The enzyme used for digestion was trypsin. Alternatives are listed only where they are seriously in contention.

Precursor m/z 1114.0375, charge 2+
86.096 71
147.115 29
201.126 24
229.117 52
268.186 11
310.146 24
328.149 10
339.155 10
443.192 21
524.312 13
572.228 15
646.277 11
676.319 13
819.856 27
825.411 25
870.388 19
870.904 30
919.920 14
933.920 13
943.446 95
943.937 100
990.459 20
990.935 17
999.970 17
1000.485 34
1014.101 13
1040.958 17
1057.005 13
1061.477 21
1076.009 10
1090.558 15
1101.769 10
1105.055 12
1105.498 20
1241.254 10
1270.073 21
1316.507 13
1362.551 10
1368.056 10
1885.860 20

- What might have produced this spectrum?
  1. DLIPTEDESHHKWDYLTK, probability 99%

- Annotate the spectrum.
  {"943.94": "y15 2+ isotope", "943.45": "y15 2+", "86.10": "L/I immonium", "229.12": "b2", "1000.49": "b9", "147.12": "y1", "825.41": "y6", "201.13": "a2", "1885.86": "y15", "1105.50": "precursor-NH3 2+", "990.46": "b16 2+", "999.97": "y16 2+", "1040.96": "b17 2+", "1090.56": "y8", "933.92": "b15 2+", "524.31": "y4", "1105.06": "precursor-H2O 2+", "328.15": "internal PTE"}

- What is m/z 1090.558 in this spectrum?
  mz=1090.558; ion=y8; description=the last 8 residues (HKWDYLTK), charge 1+

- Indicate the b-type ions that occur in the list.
  b2, b9, b15, b16 and b17.

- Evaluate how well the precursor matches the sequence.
  Compared with the calculated m/z (1114.0369), the error amounts to +0.5 ppm.

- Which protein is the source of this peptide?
  acid phosphatase (100577516, A0A7M7GUP2), residues 358 to 375.